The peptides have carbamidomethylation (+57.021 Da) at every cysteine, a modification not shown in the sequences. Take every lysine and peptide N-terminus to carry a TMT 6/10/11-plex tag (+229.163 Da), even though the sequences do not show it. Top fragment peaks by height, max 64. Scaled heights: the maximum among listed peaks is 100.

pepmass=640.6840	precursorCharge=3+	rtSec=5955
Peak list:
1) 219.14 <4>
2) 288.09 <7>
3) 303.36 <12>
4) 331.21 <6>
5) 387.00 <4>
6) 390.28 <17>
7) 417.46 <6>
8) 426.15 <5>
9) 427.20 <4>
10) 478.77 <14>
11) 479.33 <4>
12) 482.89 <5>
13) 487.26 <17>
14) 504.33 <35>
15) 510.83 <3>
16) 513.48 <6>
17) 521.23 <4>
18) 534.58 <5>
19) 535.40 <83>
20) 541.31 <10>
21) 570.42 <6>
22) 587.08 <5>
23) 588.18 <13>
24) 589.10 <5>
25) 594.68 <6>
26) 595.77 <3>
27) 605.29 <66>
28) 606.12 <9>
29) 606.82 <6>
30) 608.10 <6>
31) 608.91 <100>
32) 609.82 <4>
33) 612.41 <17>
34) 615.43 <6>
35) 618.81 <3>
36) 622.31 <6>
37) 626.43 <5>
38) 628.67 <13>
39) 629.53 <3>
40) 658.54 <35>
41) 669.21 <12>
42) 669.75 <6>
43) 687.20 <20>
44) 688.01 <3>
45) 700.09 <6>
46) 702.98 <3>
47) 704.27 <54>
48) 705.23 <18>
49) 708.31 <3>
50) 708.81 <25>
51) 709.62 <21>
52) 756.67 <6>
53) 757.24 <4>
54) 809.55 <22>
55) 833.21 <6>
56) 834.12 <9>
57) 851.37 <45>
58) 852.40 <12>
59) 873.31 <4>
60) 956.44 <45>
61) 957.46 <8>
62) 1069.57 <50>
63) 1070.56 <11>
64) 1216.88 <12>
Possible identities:
  VQLVGDDLFVTNSQR (confident, 99%)
Molecular formula: C81[13C]4H139N22[15N]O27 | Calculated monoisotopic mass: 1919.0315 Da | Share of listed intensity explained: 79% | Cleavages seen: 9 of 14 | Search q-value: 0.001 | Source protein: phosphopyruvate hydratase (eno, B1X4D4) | Protein positions: 309-323 | Observed mass: 1919.030 Da | Residues the ladder does not order: V1-L3, G5-D7, Q14-R15
Ion assignments:
608.91: b9^2
535.40: b8^2
605.29: y5
704.27: y6
1069.57: b8
851.37: y7
956.44: b7
658.54: b10^2
504.33: y4
708.81: b11^2
809.55: b13^2
687.20: y6-17
705.23: y6 M+1
390.28: y3
487.26: y4-17
478.77: b7^2
588.18: y5-17
669.21: b4
852.40: y7 M+1
1216.88: b9
303.36: y5^2 or y2
1070.56: b8 M+1
606.12: y5 M+1
957.46: b7 M+1
570.42: b3
482.89: y8^2
626.43: y11^2
589.10: y5-17 M+1
426.15: y7^2
688.01: y6-17 M+1

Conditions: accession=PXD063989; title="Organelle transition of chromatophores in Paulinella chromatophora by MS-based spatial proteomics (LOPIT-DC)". organism=Paulinella chromatophora. Bead-beating lysis, differential centrifugation into 10 fractions plus lysate; protein aggregation capture with trypsin digestion; TMT 11-plex labelling and pooling; 8 peptide fractions by BioSPE PepFrac tips; Orbitrap Fusion Lumos. Experimental condition: material: cells; channels: 10 differential centrifugation fractions plus whole cell lysate. The peptides come from proteins digested with trypsin. Measured on Orbitrap Fusion Lumos (CID). MS2 resolution: low (0.5 m/z tolerance).